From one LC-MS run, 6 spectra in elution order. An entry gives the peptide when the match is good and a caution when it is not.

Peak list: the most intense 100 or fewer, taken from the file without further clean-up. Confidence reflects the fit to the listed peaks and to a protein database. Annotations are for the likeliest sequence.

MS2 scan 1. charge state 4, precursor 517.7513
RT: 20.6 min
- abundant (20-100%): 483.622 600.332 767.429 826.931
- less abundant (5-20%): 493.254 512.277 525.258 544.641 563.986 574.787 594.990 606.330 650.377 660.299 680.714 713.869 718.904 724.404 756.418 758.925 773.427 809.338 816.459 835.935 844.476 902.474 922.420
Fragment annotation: no ion series assigned
Best candidate: unassigned

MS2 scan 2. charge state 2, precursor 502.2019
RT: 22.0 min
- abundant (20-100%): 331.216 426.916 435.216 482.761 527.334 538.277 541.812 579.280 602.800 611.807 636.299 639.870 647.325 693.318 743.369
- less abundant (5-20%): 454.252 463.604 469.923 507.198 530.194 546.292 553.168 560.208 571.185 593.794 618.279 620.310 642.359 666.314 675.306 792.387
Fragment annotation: no ion series assigned
Best candidate: no reliable match

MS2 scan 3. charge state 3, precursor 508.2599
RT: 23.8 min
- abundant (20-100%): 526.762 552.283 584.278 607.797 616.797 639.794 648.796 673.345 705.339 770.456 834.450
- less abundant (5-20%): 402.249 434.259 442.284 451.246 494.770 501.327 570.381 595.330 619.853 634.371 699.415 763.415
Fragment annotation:
* 634.371 = y5
* 763.415 = y6
* 834.450 = y7
* 526.762 = y9++
* 584.278 = y10++
* 648.796 = y11++
* 705.339 = y12++
* 639.794 = y11-H2O++
Best candidate: LLEDSMAEKMLSR (0.70) / LLEDSMAEKM[Oxidation]LAR (0.30)
The fragments do not clearly separate these candidates.

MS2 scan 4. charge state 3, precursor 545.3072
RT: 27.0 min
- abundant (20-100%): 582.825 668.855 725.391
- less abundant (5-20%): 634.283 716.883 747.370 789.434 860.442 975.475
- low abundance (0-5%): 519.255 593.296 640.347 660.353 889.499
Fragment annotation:
* 582.825 = y9++
* 640.347 = y10++
* 668.855 = y11++
* 725.391 = y12++
* 716.883 = y12-NH3++
Best candidate: AILGDVRDKLYNTR (0.90)

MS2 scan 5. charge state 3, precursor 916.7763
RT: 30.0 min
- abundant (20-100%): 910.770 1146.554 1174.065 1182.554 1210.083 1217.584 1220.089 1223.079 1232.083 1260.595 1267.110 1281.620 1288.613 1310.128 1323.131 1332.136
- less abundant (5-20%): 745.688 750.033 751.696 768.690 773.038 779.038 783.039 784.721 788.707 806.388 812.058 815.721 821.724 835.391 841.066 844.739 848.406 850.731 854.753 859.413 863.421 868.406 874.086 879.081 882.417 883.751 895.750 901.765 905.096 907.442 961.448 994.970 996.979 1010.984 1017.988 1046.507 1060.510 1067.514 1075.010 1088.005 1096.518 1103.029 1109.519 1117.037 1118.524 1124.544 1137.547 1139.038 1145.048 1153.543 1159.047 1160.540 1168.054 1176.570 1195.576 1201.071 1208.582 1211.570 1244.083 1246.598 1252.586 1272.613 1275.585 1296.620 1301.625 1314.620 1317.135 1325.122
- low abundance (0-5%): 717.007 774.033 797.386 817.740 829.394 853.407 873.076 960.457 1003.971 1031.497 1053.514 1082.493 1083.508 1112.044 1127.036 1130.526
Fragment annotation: no ion series assigned
Best candidate: no peptide assigned

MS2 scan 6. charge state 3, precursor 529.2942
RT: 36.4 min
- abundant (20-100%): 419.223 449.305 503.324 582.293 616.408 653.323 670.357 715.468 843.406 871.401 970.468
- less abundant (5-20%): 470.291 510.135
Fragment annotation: no ion series assigned
Best candidate: none found

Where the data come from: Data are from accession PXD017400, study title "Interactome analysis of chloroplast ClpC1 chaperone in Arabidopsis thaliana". Origin (species): Arabidopsis thaliana. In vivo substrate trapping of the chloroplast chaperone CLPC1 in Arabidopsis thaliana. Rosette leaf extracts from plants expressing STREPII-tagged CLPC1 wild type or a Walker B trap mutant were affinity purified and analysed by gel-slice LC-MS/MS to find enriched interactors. Conditions of this sample: material: rosette leaf, StrepTactin affinity eluate. Proteolytic enzyme: trypsin. For these measurements the instrument was Q Exactive.